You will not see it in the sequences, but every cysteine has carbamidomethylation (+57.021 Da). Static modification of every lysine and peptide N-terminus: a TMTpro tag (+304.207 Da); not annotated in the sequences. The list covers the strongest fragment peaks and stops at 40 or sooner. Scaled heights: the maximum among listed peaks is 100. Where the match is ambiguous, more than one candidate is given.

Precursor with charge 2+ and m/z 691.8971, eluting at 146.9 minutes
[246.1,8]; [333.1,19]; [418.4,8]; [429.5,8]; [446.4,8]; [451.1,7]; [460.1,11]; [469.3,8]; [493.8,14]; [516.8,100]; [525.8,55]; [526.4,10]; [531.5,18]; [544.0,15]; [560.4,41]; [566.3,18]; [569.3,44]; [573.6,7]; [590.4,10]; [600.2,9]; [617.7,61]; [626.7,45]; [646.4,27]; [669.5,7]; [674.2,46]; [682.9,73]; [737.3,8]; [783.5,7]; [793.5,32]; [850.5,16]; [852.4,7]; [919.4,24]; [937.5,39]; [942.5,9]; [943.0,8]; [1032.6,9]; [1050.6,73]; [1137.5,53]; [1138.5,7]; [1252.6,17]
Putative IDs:
#1 LLDFGSLSNL	0.99
Elemental formula: C57[13C]7H104N12[15N]2O19
Precursor mass error: +1.4 ppm
Backbone bonds with an ion: 8 of 9
Order not shown by the fragments: N9-L10
Peak identities: 1050.6 b7; 682.9 p-18(2+); 1137.5 b8; 937.5 b6; 793.5 b4; 646.4 b3; 919.4 b6-18; 333.1 y3; 531.5 b2; 850.5 b5; 590.4 y6; 1032.6 b7-18; 737.3 y7; 246.1 y2; 418.4 b1; 446.4 y4; 1138.5 b8 13C; 852.4 y8

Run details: Sample species: Mus musculus. Protein cleavage by trypsin. Run on Orbitrap Eclipse, fragmented with CID. Fragments were measured at unit resolution, so match them within 0.5 m/z.